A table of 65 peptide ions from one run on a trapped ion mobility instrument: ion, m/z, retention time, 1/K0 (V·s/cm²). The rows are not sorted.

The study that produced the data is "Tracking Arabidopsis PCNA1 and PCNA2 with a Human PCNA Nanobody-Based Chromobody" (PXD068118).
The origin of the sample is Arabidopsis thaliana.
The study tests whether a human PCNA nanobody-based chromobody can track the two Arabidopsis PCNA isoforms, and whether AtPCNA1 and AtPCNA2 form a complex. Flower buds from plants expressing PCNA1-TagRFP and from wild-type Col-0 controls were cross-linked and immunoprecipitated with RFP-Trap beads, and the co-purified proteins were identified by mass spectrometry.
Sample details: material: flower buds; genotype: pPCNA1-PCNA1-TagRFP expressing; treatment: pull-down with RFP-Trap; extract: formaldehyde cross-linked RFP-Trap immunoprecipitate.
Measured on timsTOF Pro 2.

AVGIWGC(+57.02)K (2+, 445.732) RT 29.8 min; 1/K0 = 0.799
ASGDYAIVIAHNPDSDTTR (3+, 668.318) RT 30.9 min; 1/K0 = 0.878
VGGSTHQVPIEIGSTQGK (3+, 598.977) RT 25.6 min; 1/K0 = 0.806
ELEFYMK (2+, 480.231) RT 41.0 min; 1/K0 = 0.830
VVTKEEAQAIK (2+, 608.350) RT 12.6 min; 1/K0 = 0.942
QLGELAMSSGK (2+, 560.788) RT 26.0 min; 1/K0 = 0.876
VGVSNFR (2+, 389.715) RT 18.4 min; 1/K0 = 0.754
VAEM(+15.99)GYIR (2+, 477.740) RT 15.6 min; 1/K0 = 0.812
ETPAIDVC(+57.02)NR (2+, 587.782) RT 20.4 min; 1/K0 = 0.879
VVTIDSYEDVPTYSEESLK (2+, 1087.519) RT 50.8 min; 1/K0 = 1.202
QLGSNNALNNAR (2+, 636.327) RT 15.1 min; 1/K0 = 0.908
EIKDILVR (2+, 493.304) RT 29.7 min; 1/K0 = 0.844
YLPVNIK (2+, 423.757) RT 33.5 min; 1/K0 = 0.805
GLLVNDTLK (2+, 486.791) RT 37.1 min; 1/K0 = 0.847
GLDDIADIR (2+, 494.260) RT 39.8 min; 1/K0 = 0.826
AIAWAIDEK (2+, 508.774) RT 39.9 min; 1/K0 = 0.846
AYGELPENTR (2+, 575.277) RT 17.3 min; 1/K0 = 0.880
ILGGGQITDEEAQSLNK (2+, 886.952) RT 33.4 min; 1/K0 = 1.114
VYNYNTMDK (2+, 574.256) RT 16.0 min; 1/K0 = 0.881
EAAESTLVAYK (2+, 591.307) RT 23.7 min; 1/K0 = 0.904
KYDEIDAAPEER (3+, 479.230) RT 15.6 min; 1/K0 = 0.768
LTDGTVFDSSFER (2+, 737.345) RT 43.0 min; 1/K0 = 1.002
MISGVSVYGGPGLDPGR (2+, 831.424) RT 47.3 min; 1/K0 = 1.056
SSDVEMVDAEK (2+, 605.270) RT 17.4 min; 1/K0 = 0.894
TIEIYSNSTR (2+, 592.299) RT 22.3 min; 1/K0 = 0.900
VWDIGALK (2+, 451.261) RT 48.4 min; 1/K0 = 0.822
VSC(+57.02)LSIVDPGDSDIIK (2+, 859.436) RT 57.1 min; 1/K0 = 1.084
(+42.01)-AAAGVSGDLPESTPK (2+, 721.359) RT 33.2 min; 1/K0 = 1.034
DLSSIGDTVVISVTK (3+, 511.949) RT 65.5 min; 1/K0 = 0.850
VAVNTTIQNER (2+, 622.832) RT 16.8 min; 1/K0 = 0.922
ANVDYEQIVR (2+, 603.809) RT 30.3 min; 1/K0 = 0.892
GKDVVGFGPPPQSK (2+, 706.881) RT 22.7 min; 1/K0 = 0.971
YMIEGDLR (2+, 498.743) RT 29.6 min; 1/K0 = 0.843
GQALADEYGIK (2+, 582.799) RT 26.3 min; 1/K0 = 0.898
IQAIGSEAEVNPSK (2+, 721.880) RT 22.3 min; 1/K0 = 0.996
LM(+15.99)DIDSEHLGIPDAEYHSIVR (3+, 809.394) RT 63.4 min; 1/K0 = 1.070
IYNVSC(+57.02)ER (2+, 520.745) RT 14.8 min; 1/K0 = 0.837
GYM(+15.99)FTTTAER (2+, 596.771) RT 20.7 min; 1/K0 = 0.898
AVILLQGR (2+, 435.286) RT 34.6 min; 1/K0 = 0.807
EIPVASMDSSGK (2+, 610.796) RT 23.9 min; 1/K0 = 0.909
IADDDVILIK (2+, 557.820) RT 45.8 min; 1/K0 = 0.882
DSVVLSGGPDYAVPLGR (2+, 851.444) RT 53.7 min; 1/K0 = 1.070
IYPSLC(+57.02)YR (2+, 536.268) RT 33.2 min; 1/K0 = 0.873
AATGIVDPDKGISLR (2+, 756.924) RT 36.6 min; 1/K0 = 1.065
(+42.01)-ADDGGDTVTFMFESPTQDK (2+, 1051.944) RT 59.7 min; 1/K0 = 1.173
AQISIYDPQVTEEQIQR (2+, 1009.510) RT 46.8 min; 1/K0 = 1.172
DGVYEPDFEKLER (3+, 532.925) RT 41.2 min; 1/K0 = 0.831
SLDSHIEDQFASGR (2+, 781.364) RT 29.6 min; 1/K0 = 1.052
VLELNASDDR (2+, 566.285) RT 23.0 min; 1/K0 = 0.904
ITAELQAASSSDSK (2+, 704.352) RT 17.9 min; 1/K0 = 0.965
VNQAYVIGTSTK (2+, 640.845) RT 21.7 min; 1/K0 = 0.943
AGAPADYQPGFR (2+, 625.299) RT 22.5 min; 1/K0 = 0.905
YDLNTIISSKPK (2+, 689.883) RT 39.0 min; 1/K0 = 1.039
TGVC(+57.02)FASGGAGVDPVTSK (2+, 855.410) RT 36.0 min; 1/K0 = 1.089
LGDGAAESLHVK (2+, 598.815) RT 19.0 min; 1/K0 = 0.962
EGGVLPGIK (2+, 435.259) RT 31.8 min; 1/K0 = 0.783
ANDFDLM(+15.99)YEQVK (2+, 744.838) RT 36.7 min; 1/K0 = 1.016
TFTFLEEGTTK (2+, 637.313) RT 47.4 min; 1/K0 = 0.924
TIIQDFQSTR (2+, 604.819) RT 35.5 min; 1/K0 = 0.908
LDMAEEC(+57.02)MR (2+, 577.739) RT 21.9 min; 1/K0 = 0.889
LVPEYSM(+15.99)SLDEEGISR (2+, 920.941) RT 38.5 min; 1/K0 = 1.103
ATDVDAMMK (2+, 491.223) RT 21.2 min; 1/K0 = 0.818
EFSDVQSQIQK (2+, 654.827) RT 21.6 min; 1/K0 = 0.941
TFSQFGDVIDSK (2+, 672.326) RT 44.9 min; 1/K0 = 0.977
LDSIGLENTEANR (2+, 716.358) RT 27.7 min; 1/K0 = 1.027